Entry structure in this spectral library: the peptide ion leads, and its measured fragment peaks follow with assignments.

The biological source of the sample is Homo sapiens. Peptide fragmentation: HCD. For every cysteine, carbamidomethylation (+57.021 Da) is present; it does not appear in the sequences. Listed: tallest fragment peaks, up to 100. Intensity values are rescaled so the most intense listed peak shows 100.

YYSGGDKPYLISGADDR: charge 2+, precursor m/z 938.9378
112.087,2 (R-NH3 immonium)
119.050,1
129.102,38
136.075,44 (Y immonium)
145.060,2 (internal-SG)
147.113,1
158.091,3 (y1-NH3+)
175.119,38 (y1+)
202.082,3 (internal-SGG)
226.118,8
229.118,1
233.127,1 (internal-PY-CO)
244.129,8 (internal-DK)
260.197,2
261.124,4 (internal-PY)
270.107,1
273.118,1 (y2-NH3+)
283.140,5
288.118,1
290.145,52 (y2+)
293.113,4
299.104,1
299.138,39 (a2+)
301.153,3 (internal-GDK)
317.109,24 (internal-SGGD)
327.133,14 (b2+)
337.150,1
340.160,4
358.169,4 (internal-GGDK)
359.265,5
364.150,1
365.146,2 (internal-YSGG)
374.205,6 (internal-PYL)
388.147,1 (y3-NH3+)
405.175,5 (y3+)
414.166,5 (b3+)
427.192,6
433.171,3
445.203,11
451.180,3
459.295,1
476.209,1 (y4+)
480.172,5
488.305,4
532.238,1
533.230,10 (y5+)
550.251,2
553.775,1 (y10++)
562.216,6
580.228,7
597.235,1
603.239,3 (y6-NH3+)
608.266,1
617.823,10 (y11++)
620.262,34 (y6+)
625.221,1 (b6-H2O+)
643.231,8 (b6+)
651.374,1
661.283,4
679.296,7
705.322,1
732.358,6 (y14++)
733.348,23 (y7+)
753.323,3 (b7-H2O+)
766.865,1 (y15-H2O++)
771.327,8 (b7+)
775.876,19 (y15++)
811.503,7
818.401,2
846.430,10 (y8+)
857.410,10 (y16++)
868.388,1 (b8+)
885.435,5
886.455,2
886.934,1
920.464,9
922.563,3
929.940,6 (precursor-H2O++)
931.486,1
1009.491,8 (y9+)
1046.520,1
1088.541,1 (y10-H2O+)
1089.536,1 (y10-H2O+ iso1)
1106.546,100 (y10+)
1144.531,4 (b10+)
1234.631,12 (y11+)
1235.656,6
1257.612,4 (b11+)
1345.652,1
1349.651,4 (y12+)
1376.640,1
1406.669,2 (y13+)
1407.723,1
1463.698,5 (y14+)
1550.720,9
1551.744,7
1587.710,4 (b15+)
Match confidence: 99%

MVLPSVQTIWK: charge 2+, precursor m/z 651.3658
101.071,5 (Q immonium)
102.055,4
104.053,12 (M immonium)
110.071,3
113.071,2
120.081,17
129.066,2
129.102,11 (y1-H2O+)
130.086,5 (y1-NH3+)
132.081,2
136.076,10
141.102,3
143.117,2
147.112,11 (y1+)
155.081,2
157.097,4 (internal-PS-CO)
158.100,17
159.091,8 (W immonium)
159.113,2
166.086,2
167.081,3 (internal-PS-H2O)
169.097,4
169.133,2
172.108,3
173.128,3
175.119,5
183.112,2
183.149,7 (internal-LP-CO)
185.092,9 (internal-PS)
185.165,2 (internal-VL-CO)
186.123,3
187.144,3 (internal-TI-CO)
197.128,4 (internal-TI-H2O)
200.103,4
201.123,5
203.121,100 (a2+)
205.117,2
211.144,5 (internal-LP)
212.103,2 (internal-QT-H2O)
213.086,3
213.158,2 (internal-VL)
215.139,4 (internal-TI)
217.134,2
228.134,2 (internal-VQ)
229.118,2
230.112,2 (internal-QT)
231.116,84 (b2+)
240.098,2
242.150,2
243.111,3
258.108,2
261.158,2
266.150,5 (internal-PSV-H2O)
276.135,4
284.160,4 (internal-PSV)
294.180,2
296.195,3
299.174,3
301.187,2
312.119,2
325.187,4 (internal-QTI-H2O)
333.192,12 (y2+)
343.197,2 (internal-QTI)
344.199,6 (b3+)
398.203,2
412.219,11 (internal-PSVQ)
440.178,3
446.277,3 (y3+)
462.272,2
477.242,3
479.771,30 (y8++)
486.294,4
495.256,13
511.287,2
513.266,8 (internal-PSVQT)
536.313,4 (y9++)
538.359,2
547.323,8 (y4+)
553.261,2
590.332,3
598.364,2
608.339,13
626.350,7 (internal-PSVQTI)
633.358,3
658.362,2
675.390,6
732.430,2
740.438,2
774.452,7 (y6+)
794.413,2
812.433,3
861.481,15 (y7+)
872.537,6
940.525,2 (y8-H2O+)
958.534,43 (y8+)
987.510,2
1000.594,2
1005.552,2
1071.618,7 (y9+)
1104.621,2
Match confidence: 99%

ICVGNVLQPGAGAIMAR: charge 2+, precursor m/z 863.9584
101.071,3 (Q immonium)
110.072,7
120.081,8
129.102,21
130.086,3
131.118,7
133.043,3 (C(cam) immonium)
136.076,12
143.118,3
147.113,4
157.134,2 (internal-AI-CO)
173.129,4
175.119,11 (y1+)
183.113,3
183.149,2
185.129,2 (internal-AI)
185.165,3 (internal-VL-CO)
197.129,2
202.083,2
213.159,3 (internal-VL)
214.119,4 (internal-NV)
215.139,2
226.119,3 (internal-QP)
228.134,3
228.171,18
229.120,2
232.112,3 (internal-CV-CO)
233.129,2
242.150,3 (internal-LQ)
244.130,2
246.124,4 (a2+)
246.152,2
251.150,6
256.166,16
257.095,3
260.107,4 (internal-CV)
271.140,10 (internal-VGN)
274.122,23 (b2+)
282.182,5
294.146,2
317.129,4 (internal-CVG)
322.187,5
326.117,2
328.169,3
339.202,2 (internal-LQP)
341.221,4
342.215,3
354.177,3 (internal-QPGA)
355.235,9
370.210,4 (internal-VGNV)
373.191,4 (b3+)
377.197,4 (y3+)
384.224,3 (internal-GNVL)
385.208,3
389.182,3
407.277,2
431.170,5 (internal-CVGN)
435.271,8
439.229,2
481.280,8
482.276,2
485.223,2
490.279,2 (y4+)
499.228,5
506.262,3
512.229,2
513.213,4
527.229,10 (b5-NH3+)
530.238,7
544.253,5 (b5+)
548.358,6
571.324,4
598.304,8
615.334,4
618.341,4 (y6+)
625.315,3 (b6-H2O+)
626.299,7 (b6-NH3+)
643.324,9 (b6+)
676.417,5
689.368,3
739.377,3 (b7-NH3+)
746.397,5 (y8+)
754.358,2
826.426,5 (y9-NH3+)
843.451,100 (y9+)
855.364,5
953.503,3
954.492,7 (y10-NH3+)
955.477,4
971.511,28 (y10+)
1017.500,2
1084.593,44 (y11+)
1094.601,3
1096.536,2
1114.555,22
1183.665,9 (y12+)
1193.678,6
1297.703,7 (y13+)
1354.727,16 (y14+)
1453.792,9 (y15+)
Match confidence: 99%

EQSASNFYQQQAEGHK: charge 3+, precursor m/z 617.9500
110.071,6 (H immonium)
115.050,3
120.081,20 (F immonium)
129.058,4
129.066,56
129.102,6 (y1-H2O+)
130.086,7 (y1-NH3+)
131.081,7 (internal-SA-CO)
136.075,58 (Y immonium)
136.306,3
141.444,3
147.075,7
147.112,9 (y1+)
155.081,4
159.076,9 (internal-SA)
172.107,5 (internal-QA-CO)
175.119,8
182.091,4
195.074,7
200.103,9 (internal-QA)
201.123,4
202.081,22 (internal-SN)
212.102,30
223.070,12
226.118,6
229.120,6
234.123,8
240.097,100 (b2-H2O+)
254.152,5
258.107,11 (b2+)
279.199,5
284.171,8 (y2+)
292.090,5
292.127,6 (internal-YQ)
304.156,16
309.119,35
310.102,21
315.039,7
327.128,48 (b3-H2O+)
341.193,31 (y3+)
349.150,28 (internal-SNF)
380.156,17
381.168,5
390.683,7 (y7-NH3++)
398.166,6 (b4-H2O+)
420.189,8
428.797,6
439.192,7 (internal-FYQ)
454.223,21 (y8-H2O++)
463.222,6 (y8++)
467.189,8
470.232,24 (y4+)
489.206,7
522.249,6
541.268,35 (y5+)
544.759,19 (y9++)
546.328,5
555.287,9
577.240,7
581.271,7
600.313,6
607.829,31
608.332,92
608.698,6
610.312,7
630.357,8
634.274,7
651.335,6
652.299,27 (y6-NH3+)
666.796,8 (y11-NH3++)
669.331,27 (y6+)
675.308,11 (y11++)
701.812,8
710.322,11 (y12-NH3++)
718.827,52 (y12++)
746.309,9 (b7-H2O+)
754.348,27 (y13++)
772.343,7
779.369,20 (y7-H2O+)
780.352,42 (y7-NH3+)
797.385,51 (y7+)
797.861,51 (y14++)
798.378,29
875.502,7
908.418,49 (y8-NH3+)
925.441,50 (y8+)
926.460,16
963.530,7
1030.564,9
1034.573,19
1084.920,6
1088.514,63 (y9+)
1235.552,18 (y10+)
1366.130,7
1813.055,7
Match confidence: 90%

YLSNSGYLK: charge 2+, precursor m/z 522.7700
101.071,4
102.055,1
104.053,1
110.072,10
119.049,3
120.081,10
129.102,8 (y1-H2O+)
130.086,5 (y1-NH3+)
136.076,100 (Y immonium)
137.104,1
137.117,10
147.044,1
147.113,8 (y1+)
155.081,1
155.127,3
157.134,3
159.092,2
161.092,1
166.054,1
166.061,1
171.077,1
171.149,1
173.092,1
173.128,1 (internal-LS-CO)
175.087,1
175.119,3
183.113,1 (internal-LS-H2O)
185.128,4
186.087,1
195.077,1
200.139,1
201.124,5 (internal-LS)
202.082,3 (internal-SN)
205.859,2
212.103,2
218.150,4
223.155,3
226.119,1
229.118,2
233.165,3
249.160,48 (a2+)
251.150,3
256.175,1
260.197,6 (y2+)
266.125,1
277.155,8 (b2+)
308.124,3 (internal-SGY)
328.125,2
329.109,1
329.182,1
346.136,2 (internal-SNSG)
347.193,1
376.223,2
384.152,2
397.164,1
409.218,1
410.240,1
418.229,3
419.238,2
422.168,1 (internal-NSGY)
423.260,3 (y3+)
463.275,1
464.178,2
474.161,2
480.281,4 (y4+)
481.204,3
491.188,3
492.172,2
496.234,1
497.234,2
506.247,1
509.199,4
513.783,3
531.314,3
549.278,2
559.287,2
560.328,4
567.314,6 (y5+)
577.261,2
587.246,1
591.324,1
594.288,2 (a6+)
604.272,2 (b6-H2O+)
605.255,2 (b6-NH3+)
622.282,2 (b6+)
641.825,2
655.322,1
681.357,5 (y6+)
747.414,1
750.379,2 (y7-H2O+)
751.361,2 (y7-NH3+)
768.389,47 (y7+)
778.374,1
794.453,2
809.417,1
811.410,1
829.478,1
845.407,2
863.463,2 (y8-H2O+)
881.473,10 (y8+)
Match confidence: 99%